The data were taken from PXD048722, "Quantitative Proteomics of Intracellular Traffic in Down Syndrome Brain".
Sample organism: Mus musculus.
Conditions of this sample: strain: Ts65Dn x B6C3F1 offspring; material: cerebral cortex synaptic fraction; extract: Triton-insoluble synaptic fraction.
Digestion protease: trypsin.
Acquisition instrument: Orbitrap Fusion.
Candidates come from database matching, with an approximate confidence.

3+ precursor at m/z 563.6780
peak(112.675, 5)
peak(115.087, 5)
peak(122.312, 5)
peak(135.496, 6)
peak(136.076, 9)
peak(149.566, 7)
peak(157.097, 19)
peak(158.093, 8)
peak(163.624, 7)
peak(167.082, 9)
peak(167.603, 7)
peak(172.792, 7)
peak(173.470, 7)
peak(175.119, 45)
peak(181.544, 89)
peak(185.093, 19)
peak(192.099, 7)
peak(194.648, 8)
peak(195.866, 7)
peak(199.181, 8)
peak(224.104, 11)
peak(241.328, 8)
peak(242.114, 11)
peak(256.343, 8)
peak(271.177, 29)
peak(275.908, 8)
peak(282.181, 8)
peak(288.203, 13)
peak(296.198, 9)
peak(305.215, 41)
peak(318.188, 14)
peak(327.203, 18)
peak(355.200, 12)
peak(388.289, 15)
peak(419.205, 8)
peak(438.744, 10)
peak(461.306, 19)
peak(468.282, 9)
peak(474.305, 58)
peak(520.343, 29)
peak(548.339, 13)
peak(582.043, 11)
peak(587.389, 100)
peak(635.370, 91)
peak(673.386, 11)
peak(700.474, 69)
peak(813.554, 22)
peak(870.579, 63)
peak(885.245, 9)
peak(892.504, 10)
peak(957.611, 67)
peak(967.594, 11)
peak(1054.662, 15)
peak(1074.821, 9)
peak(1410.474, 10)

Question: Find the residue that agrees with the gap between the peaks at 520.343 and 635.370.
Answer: For a gap of 115.027, the match is aspartate (D), with residue mass 115.027.

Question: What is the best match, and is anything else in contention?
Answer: SK[TMTpro]DPSGLLISVIR 0.99

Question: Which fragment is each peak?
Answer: {"587.389": "y5", "635.370": "b3", "700.474": "y6", "957.611": "y9", "870.579": "y8", "474.305": "y4", "175.119": "y1", "305.215": "whole tag", "520.343": "b2", "271.177": "y2-NH3", "813.554": "y7", "157.097": "internal PS-CO", "185.093": "internal PS", "1054.662": "y10", "318.188": "b3++", "288.203": "y2", "548.339": "internal K[TMTpro]D", "355.200": "internal PSGL", "242.114": "internal PSG", "224.104": "internal PSG-H2O", "438.744": "b6++", "468.282": "internal PSGLL", "167.082": "internal PS-H2O", "158.093": "y1-NH3"}

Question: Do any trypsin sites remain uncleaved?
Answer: It contains 1, located after K2.

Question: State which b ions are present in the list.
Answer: b2, b3 and b6.

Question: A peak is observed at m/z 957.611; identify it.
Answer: The annotation at m/z 957.611 is y9, which stands for the last 9 residues (SGLLISVIR), charge 1+.

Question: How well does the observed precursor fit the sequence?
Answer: The calculated m/z is 563.6792, so the error is -2.1 ppm.